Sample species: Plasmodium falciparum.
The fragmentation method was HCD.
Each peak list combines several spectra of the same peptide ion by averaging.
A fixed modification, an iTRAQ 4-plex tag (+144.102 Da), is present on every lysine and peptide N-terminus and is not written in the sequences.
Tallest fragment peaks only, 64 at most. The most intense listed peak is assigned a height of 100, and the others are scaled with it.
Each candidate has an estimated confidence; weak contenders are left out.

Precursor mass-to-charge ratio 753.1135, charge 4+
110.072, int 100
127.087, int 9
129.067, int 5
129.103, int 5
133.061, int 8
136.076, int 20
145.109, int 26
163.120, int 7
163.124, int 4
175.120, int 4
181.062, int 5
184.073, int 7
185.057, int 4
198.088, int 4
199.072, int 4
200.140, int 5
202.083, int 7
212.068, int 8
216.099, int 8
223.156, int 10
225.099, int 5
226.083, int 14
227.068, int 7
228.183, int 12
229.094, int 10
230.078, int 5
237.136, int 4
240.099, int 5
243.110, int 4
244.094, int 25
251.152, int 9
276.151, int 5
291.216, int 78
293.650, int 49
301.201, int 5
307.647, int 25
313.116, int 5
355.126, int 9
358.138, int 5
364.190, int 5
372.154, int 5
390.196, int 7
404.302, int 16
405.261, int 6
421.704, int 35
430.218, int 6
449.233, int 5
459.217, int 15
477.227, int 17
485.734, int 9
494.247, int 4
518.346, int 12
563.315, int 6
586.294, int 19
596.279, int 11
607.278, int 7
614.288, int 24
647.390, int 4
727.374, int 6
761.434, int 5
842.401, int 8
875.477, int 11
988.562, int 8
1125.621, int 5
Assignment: MNSHIDQQDQNESNVHLNNENIK [0.99]
Mods: only the fixed ones
Molecular formula: C117[13C]6H197N39[15N]2O45S
Calculated monoisotopic mass: 3008.4250 Da
Matched intensity: 73%
Order not fixed by the main ion series: Q8-D9, Q10-V15
Assignments:
- 291.216: y1
- 404.302: y2
- 518.346: y3
- 647.390: y4
- 761.434: y5
- 875.477: y6
- 988.562: y7
- 1125.621: y8
- 563.315: y8++
- 276.151: b1
- 390.196: b2
- 477.227: b3
- 614.288: b4
- 307.647: b4++
- 727.374: b5
- 364.190: b5++
- 842.401: b6
- 421.704: b6++
- 485.734: b7++
- 607.278: b9++
- 459.217: b3-H2O
- 596.279: b4-H2O
- 449.233: a3
- 586.294: a4
- 184.073: NS-H2O internal
- 202.083: NS internal
- 216.099: DQ-CO internal
- 223.156: HI-CO internal
- 225.099: SH internal
- 229.094: NN internal
- 237.136: VH internal
- 243.110: QN internal
- 244.094: DQ internal
- 251.152: HI internal
- 358.138: DQN internal
- 372.154: DQQ internal
- 494.247: HIDQ internal
- 110.072: imm(H)
- 145.109: whole tag